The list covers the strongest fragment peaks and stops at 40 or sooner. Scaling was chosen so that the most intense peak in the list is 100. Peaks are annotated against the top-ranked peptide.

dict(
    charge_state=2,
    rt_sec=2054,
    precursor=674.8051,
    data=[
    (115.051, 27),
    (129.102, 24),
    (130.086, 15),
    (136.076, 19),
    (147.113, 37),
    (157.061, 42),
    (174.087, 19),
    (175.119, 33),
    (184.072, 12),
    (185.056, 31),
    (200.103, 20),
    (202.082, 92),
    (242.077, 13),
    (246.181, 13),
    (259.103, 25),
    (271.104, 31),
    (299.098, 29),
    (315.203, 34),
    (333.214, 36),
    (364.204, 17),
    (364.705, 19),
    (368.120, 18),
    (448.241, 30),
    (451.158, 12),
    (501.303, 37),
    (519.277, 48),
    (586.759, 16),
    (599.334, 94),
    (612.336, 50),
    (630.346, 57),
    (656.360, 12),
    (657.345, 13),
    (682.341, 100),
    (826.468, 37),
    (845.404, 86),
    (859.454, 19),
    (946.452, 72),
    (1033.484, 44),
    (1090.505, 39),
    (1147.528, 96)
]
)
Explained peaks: 682.341 (y6), 1147.528 (y11), 202.082 (b2), 845.404 (y7), 946.452 (y8), 519.277 (y5), 1033.484 (y9), 1090.505 (y10), 147.113 (y1), 333.214 (y3), 315.203 (y3-H2O), 185.056 (b2-NH3), 448.241 (y4), 299.098 (b4-NH3), 115.051 (GG internal), 259.103 (b3), 129.102 (y1-H2O), 136.076 (imm. Y), 174.087 (a2), 130.086 (y1-NH3), 242.077 (b3-NH3), 246.181 (y2), 184.072 (b2-H2O)
Best hit: SNGGSTYYADSVK [0.99]
Modifications: none
Calculated monoisotopic mass: 1347.5943 Da
Precursor error: +1.0 ppm
Share of listed intensity explained: 64%
Residues the ladder does not order: S1-N2

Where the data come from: This one is from Homo sapiens. Sample conditions: material: saliva; clinical group: healthy; fraction: 4. Spectra were acquired by HCD fragmentation.